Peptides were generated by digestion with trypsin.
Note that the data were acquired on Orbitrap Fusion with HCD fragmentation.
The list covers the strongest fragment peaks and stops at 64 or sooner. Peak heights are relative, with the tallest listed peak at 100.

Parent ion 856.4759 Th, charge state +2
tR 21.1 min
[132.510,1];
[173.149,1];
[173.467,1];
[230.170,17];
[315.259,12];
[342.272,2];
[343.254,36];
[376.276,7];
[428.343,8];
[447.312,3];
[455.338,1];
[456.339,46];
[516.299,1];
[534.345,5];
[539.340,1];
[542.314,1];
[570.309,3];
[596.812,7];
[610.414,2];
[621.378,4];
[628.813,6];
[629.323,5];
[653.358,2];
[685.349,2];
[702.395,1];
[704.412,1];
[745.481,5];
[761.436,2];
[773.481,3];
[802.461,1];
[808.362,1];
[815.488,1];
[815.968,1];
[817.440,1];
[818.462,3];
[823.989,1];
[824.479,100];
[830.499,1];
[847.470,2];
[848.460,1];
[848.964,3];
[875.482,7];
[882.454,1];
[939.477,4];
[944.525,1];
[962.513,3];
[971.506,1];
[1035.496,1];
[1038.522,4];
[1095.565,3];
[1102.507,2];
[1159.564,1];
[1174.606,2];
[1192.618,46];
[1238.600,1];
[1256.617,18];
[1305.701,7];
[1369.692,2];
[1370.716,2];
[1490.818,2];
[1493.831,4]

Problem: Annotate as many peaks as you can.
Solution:
376.28	y1 +K(tmt)
447.31	y2 +A
534.35	y3 +S
621.38	y4 +S
882.45	y7 +GGM(ox)
939.48	y8 +G
1159.56	y10 +GY
1256.62	y11 +P
628.81	y11^2
1369.69	y12 +I
685.35	y12^2
343.25	b1 +(tmt)-I
456.34	b2 +I
610.41	b4 +PG
773.48	b5 +Y
830.50	b6 +G
704.41	y5-64
761.44	y6-64
818.46	y7-64
875.48	y8-64
1095.57	y10-64
1192.62	y11-64
1238.60	y11-18
596.81	y11-64^2
1305.70	y12-64
653.36	y12-64^2
315.26	a1
428.34	a2
745.48	a5
824.48	prec-64^2
847.47	prec-18^2
230.17	intact tag

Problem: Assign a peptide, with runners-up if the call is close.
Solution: (tmt)-IIPGYGGGM(ox)SSAK(tmt) - 0.99

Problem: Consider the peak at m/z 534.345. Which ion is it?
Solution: Identity of m/z 534.345: y3 - the last 3 residues (SAK), charge 1+.

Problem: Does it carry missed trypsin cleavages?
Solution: No, none.

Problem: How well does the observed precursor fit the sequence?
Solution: Error -0.5 ppm vs. calculated m/z 856.4763.

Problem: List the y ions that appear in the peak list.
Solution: y1, y2, y3, y4, y7, y8, y10, y11 and y12.